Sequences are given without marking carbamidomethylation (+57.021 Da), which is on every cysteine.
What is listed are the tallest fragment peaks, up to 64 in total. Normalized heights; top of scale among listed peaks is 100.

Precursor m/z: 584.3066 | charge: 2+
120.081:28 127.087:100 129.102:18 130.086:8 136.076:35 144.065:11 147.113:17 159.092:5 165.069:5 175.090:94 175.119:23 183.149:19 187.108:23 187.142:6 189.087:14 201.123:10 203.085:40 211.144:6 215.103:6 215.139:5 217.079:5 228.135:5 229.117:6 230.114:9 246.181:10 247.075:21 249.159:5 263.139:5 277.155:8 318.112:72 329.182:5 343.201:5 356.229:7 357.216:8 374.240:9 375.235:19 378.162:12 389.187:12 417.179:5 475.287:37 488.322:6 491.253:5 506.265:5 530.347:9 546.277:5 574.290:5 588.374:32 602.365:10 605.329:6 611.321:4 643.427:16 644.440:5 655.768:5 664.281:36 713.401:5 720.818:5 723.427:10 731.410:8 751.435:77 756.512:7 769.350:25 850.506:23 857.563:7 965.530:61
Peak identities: y1 147.113, y2 246.181, y3 374.240, y4 475.287, y5 588.374, y6 751.435, y7 850.506, y8 965.530, b2 203.085, b3 318.112, b4 417.179, y1-H2O 129.102, y1-NH3 130.086, y3-H2O 356.229, y3-NH3 357.216, a2 175.090, a4 389.187, internal DV-CO 187.108, internal LT-CO 187.142, internal DV 215.103, internal LT 215.139, internal QV 228.135, internal TQ 230.114, internal MD 247.075, internal YL-CO 249.159, internal VY 263.139, internal YL 277.155, internal TQV 329.182, internal DVYL 491.253, imm Y 136.076
Sequence: AMDVYLTQVK (confidence 99%)
Calculated mass: 1166.6005 Da; Matched intensity: 60%; From protein: Apolipoprotein A-I (LOC127362115, A0A8P4GDQ8); Residues: 35-44; Neutral mass: 1166.599 Da; Peptide ends: one end was not made by the enzyme; Order taken from the database: A1-M2

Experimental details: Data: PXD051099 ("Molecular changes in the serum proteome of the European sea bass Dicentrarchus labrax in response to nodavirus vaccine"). The sample was obtained from Dicentrarchus labrax. Sample details: material: blood serum. Proteins were subjected to digestion with trypsin. MS used: Orbitrap Exploris 480.